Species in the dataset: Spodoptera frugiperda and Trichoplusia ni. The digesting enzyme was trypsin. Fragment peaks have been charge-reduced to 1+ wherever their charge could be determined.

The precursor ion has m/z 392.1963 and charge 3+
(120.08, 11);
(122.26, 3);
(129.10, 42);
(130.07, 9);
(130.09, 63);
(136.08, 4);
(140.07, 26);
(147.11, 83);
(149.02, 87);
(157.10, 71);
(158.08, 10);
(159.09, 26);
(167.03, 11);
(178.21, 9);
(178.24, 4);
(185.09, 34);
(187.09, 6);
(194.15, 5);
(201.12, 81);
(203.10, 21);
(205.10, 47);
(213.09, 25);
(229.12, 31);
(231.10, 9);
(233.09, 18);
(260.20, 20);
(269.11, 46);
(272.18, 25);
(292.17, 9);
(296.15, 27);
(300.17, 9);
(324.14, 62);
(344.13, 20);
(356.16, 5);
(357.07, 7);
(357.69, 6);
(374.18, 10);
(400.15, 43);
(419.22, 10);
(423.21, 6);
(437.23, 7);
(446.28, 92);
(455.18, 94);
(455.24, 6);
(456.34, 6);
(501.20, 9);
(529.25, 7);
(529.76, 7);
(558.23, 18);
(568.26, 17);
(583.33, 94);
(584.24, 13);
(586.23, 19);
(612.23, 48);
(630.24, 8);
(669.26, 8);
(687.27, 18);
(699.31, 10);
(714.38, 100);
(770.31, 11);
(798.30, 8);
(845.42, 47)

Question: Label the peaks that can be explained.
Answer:
147.11 → y1
260.20 → y2
446.28 → y3
583.33 → y4
292.17 → y4²⁺
714.38 → y5
845.42 → y6
423.21 → y6²⁺
229.12 → b2
129.10 → y1-H2O
130.09 → y1-NH3
529.25 → y8-H2O²⁺
201.12 → a2
400.15 → internal MMH
437.23 → internal HWL
455.18 → internal MHW
586.23 → internal MMHW
159.09 → W immonium

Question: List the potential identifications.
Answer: VETMMHWLK, 0.99